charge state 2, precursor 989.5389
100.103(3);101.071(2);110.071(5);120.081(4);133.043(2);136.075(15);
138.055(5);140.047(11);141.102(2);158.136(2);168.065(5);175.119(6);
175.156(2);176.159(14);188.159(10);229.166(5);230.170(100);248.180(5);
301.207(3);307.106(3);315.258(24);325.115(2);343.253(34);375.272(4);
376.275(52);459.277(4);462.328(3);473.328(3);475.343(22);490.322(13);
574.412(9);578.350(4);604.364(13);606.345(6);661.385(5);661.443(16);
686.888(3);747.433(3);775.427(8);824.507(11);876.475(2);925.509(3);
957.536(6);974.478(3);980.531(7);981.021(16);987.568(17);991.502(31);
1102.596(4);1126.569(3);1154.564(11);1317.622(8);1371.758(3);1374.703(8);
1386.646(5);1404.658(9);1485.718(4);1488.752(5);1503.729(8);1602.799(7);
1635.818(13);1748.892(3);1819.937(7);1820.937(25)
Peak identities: 376.275 y1 +K[TMT6plex], 475.343 y2 +V, 574.412 y3 +V, 661.443 y4 +S, 824.507 y5 +Y, 987.568 y6 +Y, 1102.596 y7 +D, 1374.703 y10 +GNT, 1488.752 y11 +N, 1635.818 y12 +F, 343.253 b1 +[TMT6plex]-I, 490.322 b2 +F, 604.364 b3 +N, 661.385 b4 +G, 775.427 b5 +N, 876.475 b6 +T, 991.502 b7 +D, 1154.564 b8 +Y, 1317.622 b9 +Y, 1404.658 b10 +S, 1503.729 b11 +V, 1602.799 b12 +V, 974.478 b7-NH3, 1386.646 b10-H2O, 1485.718 b11-H2O, 315.258 a1, 462.328 a2, 747.433 a5, 1126.569 a8, 980.531 parent-H2O 2+, 981.021 parent-NH3 2+, 120.081 imm. F, 136.075 imm. Y, 230.170 whole tag
Match: [TMT6plex]-IFNGNTDYYSVVK[TMT6plex]
How sure: firm
PTMs: a TMT 6/10/11-plex tag on the N-terminus and a TMT 6/10/11-plex tag on K13 | Chemical formula: C86[13C]8H142N18[15N]2O26 | Explained intensity: 76% | Bond coverage: 12 of 12

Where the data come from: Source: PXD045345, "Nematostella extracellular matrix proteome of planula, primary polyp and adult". The sample was sourced from Nematostella vectensis. Experimental condition: material: decellularized mesoglea (extracellular matrix). Proteins were subjected to digestion with trypsin. MS instrument: Q Exactive.